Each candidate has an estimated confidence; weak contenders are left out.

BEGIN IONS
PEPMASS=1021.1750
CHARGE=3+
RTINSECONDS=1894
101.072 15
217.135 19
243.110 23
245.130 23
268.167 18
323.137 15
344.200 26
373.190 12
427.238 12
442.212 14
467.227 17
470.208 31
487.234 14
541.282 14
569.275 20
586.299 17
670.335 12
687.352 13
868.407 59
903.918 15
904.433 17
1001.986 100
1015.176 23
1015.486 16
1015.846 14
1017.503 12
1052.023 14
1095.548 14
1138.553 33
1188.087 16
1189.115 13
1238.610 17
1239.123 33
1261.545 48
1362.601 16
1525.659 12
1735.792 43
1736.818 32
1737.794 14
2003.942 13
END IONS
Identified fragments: 101.072 (a_1); 217.135 (PF-CO internal); 243.110 (b_2); 245.130 (PF internal); 268.167 (PVA internal); 323.137 (b_3-NH3); 344.200 (PFV internal); 467.227 (y_3); 470.208 (b_4-NH3); 487.234 (b_4); 569.275 (b_5-NH3); 586.299 (b_5); 687.352 (b_6); 868.407 (y_15^2); 903.918 (y_16^2); 1001.986 (y_18^2); 1015.176 (precursor-H2O^3); 1015.486 (precursor-NH3^3); 1138.553 (y_21^2); 1188.087 (y_22^2); 1238.610 (y_23^2); 1239.123 (y_23^2 M+1); 1261.545 (y_11); 1362.601 (y_12); 1525.659 (y_13); 1735.792 (y_15)
First choice: QNPFVTVSSVPVAPLYTPEHSAGTDYER, probability 90%
Modified residues: none
Formula: C137H205N35O45
Monoisotopic mass: 3060.4829 Da
Backbone bonds with an ion: 12 of 27
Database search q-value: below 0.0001
Residues whose order the peaks leave open: Q1-N2, P3-F4, S8-V10, P11-V12, P14-L15, P18-D25, Y26-R28

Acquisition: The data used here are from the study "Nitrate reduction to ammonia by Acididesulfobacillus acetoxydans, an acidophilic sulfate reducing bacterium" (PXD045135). The biological source of the sample is Acididesulfobacillus acetoxydans. Sample conditions: strain: DSM 29876; material: cells; medium: anoxic basal medium with glycerol and yeast extract; time: mid-exponential phase; treatment: sulfate as electron acceptor (20 mM sulfate). Proteolysis was carried out with trypsin. Precursors were fragmented using HCD; instrument: Orbitrap Exploris 480.